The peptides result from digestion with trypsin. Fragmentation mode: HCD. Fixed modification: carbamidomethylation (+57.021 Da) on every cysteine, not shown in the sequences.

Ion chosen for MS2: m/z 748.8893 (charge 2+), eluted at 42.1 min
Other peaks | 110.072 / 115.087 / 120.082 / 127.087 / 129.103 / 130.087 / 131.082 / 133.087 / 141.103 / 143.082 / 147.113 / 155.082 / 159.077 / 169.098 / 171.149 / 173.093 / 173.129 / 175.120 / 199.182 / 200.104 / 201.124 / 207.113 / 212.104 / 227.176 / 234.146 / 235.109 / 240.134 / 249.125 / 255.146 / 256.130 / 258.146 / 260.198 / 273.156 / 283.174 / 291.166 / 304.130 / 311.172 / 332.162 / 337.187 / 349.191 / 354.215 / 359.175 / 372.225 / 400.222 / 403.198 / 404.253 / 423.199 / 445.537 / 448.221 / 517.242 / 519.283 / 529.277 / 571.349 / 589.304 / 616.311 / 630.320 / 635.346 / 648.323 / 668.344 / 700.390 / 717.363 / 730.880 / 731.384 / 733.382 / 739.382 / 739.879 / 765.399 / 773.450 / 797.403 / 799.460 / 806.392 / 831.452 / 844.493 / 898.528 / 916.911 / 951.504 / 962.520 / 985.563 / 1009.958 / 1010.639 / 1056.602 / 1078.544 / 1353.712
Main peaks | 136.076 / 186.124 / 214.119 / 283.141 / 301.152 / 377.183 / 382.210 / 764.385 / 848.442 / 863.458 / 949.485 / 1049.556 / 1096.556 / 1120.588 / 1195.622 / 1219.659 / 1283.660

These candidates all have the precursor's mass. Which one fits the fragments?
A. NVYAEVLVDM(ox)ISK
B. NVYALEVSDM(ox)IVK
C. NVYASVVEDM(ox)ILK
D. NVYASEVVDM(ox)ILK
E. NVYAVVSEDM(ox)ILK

Candidate C: NVYASVVEDM(ox)ILK.

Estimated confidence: 0.99
Explained peaks:
186.124 → a(2)
214.119 → b(2)
1049.556 → y(9)
1283.660 → y(11)
863.458 → y(7)
377.183 → b(3)
1120.588 → y(10)
136.076 → Imm-Y
1219.659 → y(11)-CH4SO
764.385 → y(6)
985.563 → y(9)-CH4SO
1056.602 → y(10)-CH4SO
799.460 → y(7)-CH4SO
147.113 → y(1)
962.520 → y(8)
240.134 → int ASV-H2O
129.103 → y(1)-H2O
448.221 → b(4)
258.146 → int ASV
739.879 → parent-H2O++
898.528 → y(8)-CH4SO
517.242 → b(5)-H2O
635.346 → y(5)
616.311 → b(6)-H2O
260.198 → y(2)
130.087 → y(1)-NH3
359.175 → b(3)-H2O
700.390 → y(6)-CH4SO
733.382 → b(7)
571.349 → y(5)-CH4SO
349.191 → a(3)